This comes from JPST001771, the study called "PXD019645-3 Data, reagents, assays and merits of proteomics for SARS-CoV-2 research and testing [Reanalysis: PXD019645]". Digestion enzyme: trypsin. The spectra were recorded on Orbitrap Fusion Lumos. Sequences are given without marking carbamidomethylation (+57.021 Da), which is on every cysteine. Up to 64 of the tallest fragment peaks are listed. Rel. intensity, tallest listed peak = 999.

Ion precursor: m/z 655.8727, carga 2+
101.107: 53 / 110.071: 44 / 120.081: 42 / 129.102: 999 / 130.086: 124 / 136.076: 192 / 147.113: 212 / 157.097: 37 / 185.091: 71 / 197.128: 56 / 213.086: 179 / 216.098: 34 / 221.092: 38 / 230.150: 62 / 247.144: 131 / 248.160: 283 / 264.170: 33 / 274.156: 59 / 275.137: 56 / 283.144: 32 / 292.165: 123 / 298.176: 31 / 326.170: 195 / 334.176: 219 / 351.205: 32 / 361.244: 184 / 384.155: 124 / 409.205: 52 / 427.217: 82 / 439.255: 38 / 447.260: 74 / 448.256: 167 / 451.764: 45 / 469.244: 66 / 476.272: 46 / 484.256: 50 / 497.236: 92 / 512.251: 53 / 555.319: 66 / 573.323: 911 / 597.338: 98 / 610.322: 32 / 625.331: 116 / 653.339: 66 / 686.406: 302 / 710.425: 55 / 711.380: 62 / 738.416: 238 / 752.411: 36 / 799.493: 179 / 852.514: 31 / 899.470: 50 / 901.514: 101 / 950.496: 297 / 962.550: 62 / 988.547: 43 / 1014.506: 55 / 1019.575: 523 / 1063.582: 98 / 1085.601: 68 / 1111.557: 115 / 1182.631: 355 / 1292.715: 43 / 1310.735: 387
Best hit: KYGYILPDITK - confident, 99%
Modifications: none
Calculated monoisotopic mass: 1309.7282 Da
Mass error: +2.0 ppm
Share of listed intensity explained: 83%
Bond coverage: 10 of 10
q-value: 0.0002
Stretches of unproven order: none
Peaks accounted for:
| m/z | ion |
|---|---|
| 101.107 | a1 |
| 129.102 | y1-H2O |
| 130.086 | y1-NH3 |
| 136.076 | imm Y |
| 147.113 | y1 |
| 185.091 | internal PD-CO |
| 213.086 | internal PD |
| 221.092 | internal YG |
| 230.150 | y2-H2O |
| 248.160 | y2 |
| 264.170 | a2 |
| 274.156 | b2-H2O |
| 275.137 | b2-NH3 |
| 292.165 | b2 |
| 326.170 | internal LPD |
| 334.176 | internal GYI |
| 361.244 | y3 |
| 384.155 | internal YGY |
| 427.217 | internal PDIT |
| 439.255 | internal ILPD |
| 447.260 | internal GYIL |
| 476.272 | y4 |
| 484.256 | a4 |
| 497.236 | internal YGYI |
| 512.251 | b4 |
| 555.319 | y5-H2O |
| 573.323 | y5 |
| 597.338 | a5 |
| 625.331 | b5 |
| 686.406 | y6 |
| 710.425 | a6 |
| 738.416 | b6 |
| 799.493 | y7 |
| 950.496 | b8 |
| 962.550 | y8 |
| 1019.575 | y9 |
| 1063.582 | b9 |
| 1182.631 | y10 |
| 1310.735 | precursor |